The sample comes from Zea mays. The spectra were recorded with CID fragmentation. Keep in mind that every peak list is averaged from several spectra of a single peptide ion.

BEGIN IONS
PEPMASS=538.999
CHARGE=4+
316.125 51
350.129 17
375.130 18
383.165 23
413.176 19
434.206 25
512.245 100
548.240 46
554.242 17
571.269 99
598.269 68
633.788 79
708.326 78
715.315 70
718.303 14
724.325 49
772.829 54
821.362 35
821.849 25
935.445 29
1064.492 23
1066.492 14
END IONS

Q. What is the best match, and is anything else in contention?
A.
1. PMSPVPDYAMENIHHMQR (99%)

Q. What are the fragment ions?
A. 434.206 is y3 | 571.269 is y4 | 708.326 is y5 | 935.445 is y7 | 1064.492 is y8 | 598.269 is y9++ | 633.788 is y10++ | 715.315 is y11++ | 772.829 is y12++ | 821.362 is y13++ | 316.125 is b3 | 413.176 is b4 | 512.245 is b5 | 724.325 is b7 | 554.242 is y4-NH3 | 350.129 is internal DYA | 375.130 is internal MEN

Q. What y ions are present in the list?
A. y3, y4, y5, y7, y8, y9, y10, y11, y12 and y13.